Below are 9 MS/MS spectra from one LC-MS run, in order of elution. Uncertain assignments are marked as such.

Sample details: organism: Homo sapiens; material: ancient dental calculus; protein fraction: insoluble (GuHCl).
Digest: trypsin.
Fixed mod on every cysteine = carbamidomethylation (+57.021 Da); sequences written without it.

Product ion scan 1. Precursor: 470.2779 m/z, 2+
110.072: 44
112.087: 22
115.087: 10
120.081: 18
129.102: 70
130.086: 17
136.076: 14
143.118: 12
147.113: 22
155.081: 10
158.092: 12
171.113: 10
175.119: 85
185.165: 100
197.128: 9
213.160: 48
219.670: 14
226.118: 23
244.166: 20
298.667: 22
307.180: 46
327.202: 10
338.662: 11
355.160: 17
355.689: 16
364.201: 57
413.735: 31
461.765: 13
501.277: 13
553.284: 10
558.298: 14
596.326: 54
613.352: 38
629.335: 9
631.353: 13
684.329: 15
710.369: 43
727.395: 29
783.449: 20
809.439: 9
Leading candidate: no confident match
Precursor neutral mass: 938.541 Da

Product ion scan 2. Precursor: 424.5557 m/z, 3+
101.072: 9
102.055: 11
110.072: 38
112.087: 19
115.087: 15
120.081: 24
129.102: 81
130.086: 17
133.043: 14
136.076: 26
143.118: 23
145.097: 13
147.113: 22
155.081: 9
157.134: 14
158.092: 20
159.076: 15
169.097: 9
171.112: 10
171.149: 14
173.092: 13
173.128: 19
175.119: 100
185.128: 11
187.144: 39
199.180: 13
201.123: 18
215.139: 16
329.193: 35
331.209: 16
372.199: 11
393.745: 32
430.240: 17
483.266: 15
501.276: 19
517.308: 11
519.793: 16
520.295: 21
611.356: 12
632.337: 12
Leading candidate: KPGSIGACATPGR
Conf.: 90%
Cleavages seen: 5 of 12
Precursor neutral mass: 1270.645 Da
Order not fixed by the main ion series: K1-A7, P11-G12
Peak labels:
175.119 → y1
329.193 → y3
430.240 → y4
501.276 → y5
611.356 → b7
158.092 → y1-NH3
483.266 → y5-H2O
112.087 → Imm-R-NH3
133.043 → Imm-C(cam)

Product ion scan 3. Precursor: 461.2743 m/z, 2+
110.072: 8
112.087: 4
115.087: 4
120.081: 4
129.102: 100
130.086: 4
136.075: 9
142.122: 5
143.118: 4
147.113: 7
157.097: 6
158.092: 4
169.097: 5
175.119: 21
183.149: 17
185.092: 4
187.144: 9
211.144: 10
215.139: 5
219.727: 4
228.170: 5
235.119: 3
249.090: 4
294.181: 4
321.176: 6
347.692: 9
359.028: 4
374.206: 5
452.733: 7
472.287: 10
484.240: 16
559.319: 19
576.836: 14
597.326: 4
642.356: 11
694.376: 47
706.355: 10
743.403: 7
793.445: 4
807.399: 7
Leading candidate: KVPIYSSK
Conf.: 95%
Cleavages seen: 6 of 7
Precursor neutral mass: 920.534 Da
Order not fixed by the main ion series: none
Peak labels:
147.113 → y1
321.176 → y3
484.240 → y4
597.326 → y5
694.376 → y6
347.692 → y6 2+
793.445 → y7
228.170 → b2
129.102 → y1-H2O
130.086 → y1-NH3
211.144 → b2-NH3
374.206 → int PIY
136.075 → Imm-Y

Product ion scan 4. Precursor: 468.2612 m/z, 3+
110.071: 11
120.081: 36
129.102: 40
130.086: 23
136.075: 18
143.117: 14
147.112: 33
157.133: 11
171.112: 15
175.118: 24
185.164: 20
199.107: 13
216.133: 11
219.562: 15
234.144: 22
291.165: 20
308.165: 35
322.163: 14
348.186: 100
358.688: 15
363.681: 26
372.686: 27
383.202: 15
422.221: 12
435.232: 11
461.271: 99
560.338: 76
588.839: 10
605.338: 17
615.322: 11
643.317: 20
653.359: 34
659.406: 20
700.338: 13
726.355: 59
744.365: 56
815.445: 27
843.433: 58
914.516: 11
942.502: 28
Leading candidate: [Gln->pyro-Glu]-QEVFRSLVNLSK
Conf.: 85%
Cleavages seen: 5 of 11
Precursor neutral mass: 1401.762 Da
Order not fixed by the main ion series: Q1-R5, S6-L7, N9-L10
Peak labels:
147.112 → y1
234.144 → y2
461.271 → y4
560.338 → y5
643.317 → b5
322.163 → b5 2+
843.433 → b7
422.221 → b7 2+
942.502 → b8
129.102 → y1-H2O
130.086 → y1-NH3
216.133 → y2-H2O
615.322 → a5
120.081 → Imm-F

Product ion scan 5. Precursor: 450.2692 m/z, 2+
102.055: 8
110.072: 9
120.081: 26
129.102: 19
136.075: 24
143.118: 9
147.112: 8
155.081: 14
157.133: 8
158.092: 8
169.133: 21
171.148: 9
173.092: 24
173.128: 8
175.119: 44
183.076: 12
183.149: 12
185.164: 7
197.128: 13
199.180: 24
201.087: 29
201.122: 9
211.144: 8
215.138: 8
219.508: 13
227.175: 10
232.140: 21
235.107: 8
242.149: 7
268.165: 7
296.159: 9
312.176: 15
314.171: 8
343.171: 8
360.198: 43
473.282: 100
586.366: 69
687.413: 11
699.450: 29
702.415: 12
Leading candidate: EALLLQGR
Conf.: 98%
Cleavages seen: 6 of 7
Precursor neutral mass: 898.524 Da
Order not fixed by the main ion series: E1-A2
Peak labels:
175.119 → y1
232.140 → y2
360.198 → y3
473.282 → y4
586.366 → y5
699.450 → y6
201.087 → b2
314.171 → b3
158.092 → y1-NH3
343.171 → y3-NH3
183.076 → b2-H2O
296.159 → b3-H2O
102.055 → a1
173.092 → a2
199.180 → int LL-CO
227.175 → int LL
242.149 → int LQ

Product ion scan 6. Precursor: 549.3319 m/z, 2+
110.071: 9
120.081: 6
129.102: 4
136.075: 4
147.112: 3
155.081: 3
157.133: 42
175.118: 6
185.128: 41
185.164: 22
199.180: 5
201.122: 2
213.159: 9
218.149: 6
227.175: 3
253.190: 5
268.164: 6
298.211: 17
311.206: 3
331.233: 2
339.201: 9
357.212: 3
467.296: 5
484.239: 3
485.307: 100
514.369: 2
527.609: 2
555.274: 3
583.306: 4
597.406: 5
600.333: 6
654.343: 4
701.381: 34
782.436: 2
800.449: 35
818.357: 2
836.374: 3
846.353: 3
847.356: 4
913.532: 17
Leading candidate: ALIVTDPGLAK
Conf.: 99%
Cleavages seen: 8 of 10
Precursor neutral mass: 1096.649 Da
Order not fixed by the main ion series: A1-L2, P7-G8
Peak labels:
147.112 → y1
218.149 → y2
331.233 → y3
485.307 → y5
600.333 → y6
701.381 → y7
800.449 → y8
913.532 → y9
185.128 → b2
298.211 → b3
129.102 → y1-H2O
201.122 → y2-NH3
583.306 → y6-NH3
782.436 → y8-H2O
157.133 → a2
155.081 → int PG
185.164 → int IV-CO
199.180 → int LI-CO
213.159 → int IV
227.175 → int LI
268.164 → int PGL
339.201 → int PGLA

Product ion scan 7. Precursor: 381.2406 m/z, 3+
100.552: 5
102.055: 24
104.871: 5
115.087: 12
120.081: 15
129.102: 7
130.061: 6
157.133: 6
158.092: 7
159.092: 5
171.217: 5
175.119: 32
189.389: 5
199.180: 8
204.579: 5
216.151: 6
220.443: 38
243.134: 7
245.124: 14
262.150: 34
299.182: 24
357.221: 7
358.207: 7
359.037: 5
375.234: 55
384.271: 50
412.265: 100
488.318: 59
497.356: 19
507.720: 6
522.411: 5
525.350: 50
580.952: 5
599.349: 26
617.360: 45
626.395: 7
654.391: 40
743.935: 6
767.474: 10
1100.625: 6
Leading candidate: LLAARELSLR
Conf.: 65%
Precursor neutral mass: 1140.700 Da
Peak labels:
175.119 → y1
375.234 → y3
488.318 → y4
617.360 → y5
525.350 → b5
654.391 → b6
767.474 → b7
158.092 → y1-NH3
357.221 → y3-H2O
358.207 → y3-NH3
599.349 → y5-H2O
199.180 → a2
497.356 → a5
626.395 → a6
243.134 → int EL
299.182 → int AAR
412.265 → int LAAR
102.055 → Imm-E

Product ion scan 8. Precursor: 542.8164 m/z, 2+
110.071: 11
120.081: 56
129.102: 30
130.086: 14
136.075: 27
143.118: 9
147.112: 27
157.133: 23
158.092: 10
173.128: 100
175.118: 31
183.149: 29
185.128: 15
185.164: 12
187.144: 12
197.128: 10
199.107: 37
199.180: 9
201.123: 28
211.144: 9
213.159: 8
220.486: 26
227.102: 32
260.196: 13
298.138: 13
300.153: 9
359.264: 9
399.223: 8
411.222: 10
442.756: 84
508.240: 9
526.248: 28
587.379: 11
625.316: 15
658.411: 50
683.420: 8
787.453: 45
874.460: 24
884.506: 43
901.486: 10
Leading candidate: SLPEALDVLK
Conf.: 98%
Cleavages seen: 7 of 9
Precursor neutral mass: 1083.618 Da
Order not fixed by the main ion series: S1-L2, L6-D7
Peak labels:
147.112 → y1
260.196 → y2
359.264 → y3
587.379 → y5
658.411 → y6
787.453 → y7
884.506 → y8
442.756 → y8 2+
201.123 → b2
129.102 → y1-H2O
130.086 → y1-NH3
173.128 → a2
157.133 → int AL-CO
183.149 → int LP-CO
185.128 → int AL
185.164 → int VL-CO
199.107 → int PE-CO
211.144 → int LP
213.159 → int VL
227.102 → int PE
298.138 → int PEA
300.153 → int ALD
399.223 → int ALDV
411.222 → int LPEA
526.248 → int PEALD
625.316 → int PEALDV

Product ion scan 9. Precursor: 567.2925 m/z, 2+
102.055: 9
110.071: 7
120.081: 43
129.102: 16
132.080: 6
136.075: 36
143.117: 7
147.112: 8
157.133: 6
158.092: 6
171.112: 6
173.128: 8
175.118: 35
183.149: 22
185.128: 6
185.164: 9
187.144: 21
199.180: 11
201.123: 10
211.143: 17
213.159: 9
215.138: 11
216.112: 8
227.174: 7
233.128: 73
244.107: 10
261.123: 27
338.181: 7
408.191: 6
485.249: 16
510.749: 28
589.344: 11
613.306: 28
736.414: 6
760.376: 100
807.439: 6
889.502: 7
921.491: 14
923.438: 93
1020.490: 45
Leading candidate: IPYFQFYR
Conf.: 99%
Cleavages seen: 7 of 7
Precursor neutral mass: 1132.570 Da
Order not fixed by the main ion series: none
Peak labels:
175.118 → y1
338.181 → y2
485.249 → y3
613.306 → y4
760.376 → y5
923.438 → y6
1020.490 → y7
510.749 → y7 2+
211.143 → b2
158.092 → y1-NH3
183.149 → a2
233.128 → int PY-CO
261.123 → int PY
408.191 → int PYF
120.081 → Imm-F
136.075 → Imm-Y